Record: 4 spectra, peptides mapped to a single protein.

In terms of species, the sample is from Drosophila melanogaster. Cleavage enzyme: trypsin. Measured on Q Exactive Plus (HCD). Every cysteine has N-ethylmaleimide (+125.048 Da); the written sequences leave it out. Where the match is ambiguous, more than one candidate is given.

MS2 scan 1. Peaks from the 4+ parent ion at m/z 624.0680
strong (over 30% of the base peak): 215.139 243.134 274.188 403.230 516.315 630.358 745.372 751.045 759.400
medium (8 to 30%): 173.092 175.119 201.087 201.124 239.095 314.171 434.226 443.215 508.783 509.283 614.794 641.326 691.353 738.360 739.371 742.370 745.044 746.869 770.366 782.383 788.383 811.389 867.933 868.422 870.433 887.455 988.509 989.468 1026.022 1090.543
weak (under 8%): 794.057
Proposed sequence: LEAEYDQKLKESATQENIEVR
Estimated confidence: very high
Peak identities: 173.092 (int(AT)), 175.119 (y1), 201.087 (int(EA)), 215.139 (a2), 243.134 (b2), 274.188 (y2), 314.171 (b3), 403.230 (y3), 443.215 (b4), 516.315 (y4), 630.358 (y5), 742.370 (y6-NH3), 751.045 (y19+++), 759.400 (y6), 794.057 (y20+++), 867.933 (b15++), 870.433 (y7-NH3), 887.455 (y7), 988.509 (y8), 989.468 (b17++), 1026.022 (y17++), 1090.543 (b9)

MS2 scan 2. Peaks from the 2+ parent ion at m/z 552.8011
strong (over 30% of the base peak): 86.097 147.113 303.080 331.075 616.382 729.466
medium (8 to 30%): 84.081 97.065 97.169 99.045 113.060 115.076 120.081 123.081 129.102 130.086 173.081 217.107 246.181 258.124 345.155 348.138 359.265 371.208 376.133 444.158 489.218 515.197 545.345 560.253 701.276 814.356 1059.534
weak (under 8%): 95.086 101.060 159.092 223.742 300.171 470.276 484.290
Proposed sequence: CFLAWLVK
Estimated confidence: very high
Peak identities: 84.081 (imm. K-NH3), 86.097 (imm. L/I), 120.081 (imm. F), 129.102 (y1-H2O), 130.086 (y1-NH3), 147.113 (y1), 159.092 (imm. W), 246.181 (y2), 258.124 (int(AW)), 300.171 (int(WL)), 348.138 (a2), 359.265 (y3), 371.208 (int(LAW)), 376.133 (b2), 470.276 (int(AWLV)), 484.290 (int(LAWL)), 489.218 (b3), 545.345 (y4), 560.253 (b4), 616.382 (y5), 729.466 (y6)

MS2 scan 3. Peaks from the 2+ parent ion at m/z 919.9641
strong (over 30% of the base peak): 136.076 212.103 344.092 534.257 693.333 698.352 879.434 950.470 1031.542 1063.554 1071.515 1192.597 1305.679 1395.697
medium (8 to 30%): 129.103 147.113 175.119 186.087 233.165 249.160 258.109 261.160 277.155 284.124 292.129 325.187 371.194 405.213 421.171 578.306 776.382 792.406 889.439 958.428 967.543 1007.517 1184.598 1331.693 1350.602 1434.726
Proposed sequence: LYQEIEIASVDAFQGR
Estimated confidence: very high
Peak identities: 136.076 (imm. Y), 175.119 (y1), 186.087 (int(QG)), 249.160 (a2), 258.109 (int(QE)), 277.155 (b2), 292.129 (int(YQ)), 371.194 (int(QEI)), 405.213 (b3), 421.171 (int(YQE)), 534.257 (b4), 578.306 (y5), 693.333 (y6), 776.382 (b6), 792.406 (y7), 879.434 (y8), 950.470 (y9), 1063.554 (y10), 1192.597 (y11), 1305.679 (y12), 1434.726 (y13)

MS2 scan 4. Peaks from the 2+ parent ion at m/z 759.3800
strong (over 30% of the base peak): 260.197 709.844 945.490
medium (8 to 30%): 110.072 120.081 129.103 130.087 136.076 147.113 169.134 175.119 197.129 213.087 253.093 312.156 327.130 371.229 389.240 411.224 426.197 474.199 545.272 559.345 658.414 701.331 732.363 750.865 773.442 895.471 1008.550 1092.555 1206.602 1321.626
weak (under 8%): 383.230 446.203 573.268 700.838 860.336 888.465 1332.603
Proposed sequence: VPDNFGDDVGLELK
Estimated confidence: very high
Peak identities: 120.081 (imm. F), 129.103 (y1-H2O), 130.087 (y1-NH3), 147.113 (y1), 169.134 (a2), 197.129 (b2), 213.087 (int(PD)), 260.197 (y2), 312.156 (b3), 327.130 (int(PDN)), 371.229 (y3-H2O), 389.240 (y3), 426.197 (b4), 474.199 (int(PDNF)), 545.272 (a5), 559.345 (y5), 573.268 (b5), 658.414 (y6), 700.838 (y13-H2O++), 701.331 (y13-NH3++), 709.844 (y13++), 750.865 (precursor-NH3++), 773.442 (y7), 860.336 (b8), 888.465 (y8), 945.490 (y9), 1092.555 (y10), 1206.602 (y11), 1321.626 (y12)

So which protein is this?
Regulator of nonsense transcripts 1 homolog (Upf1, Q9VYS3).

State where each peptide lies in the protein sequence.
CFLAWLVK (214-221), LEAEYDQKLKESATQENIEVR (289-309), VPDNFGDDVGLELK (360-373), LYQEIEIASVDAFQGR (797-812).

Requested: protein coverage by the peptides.
They cover 5% of the protein, 59 of its 1180 residues.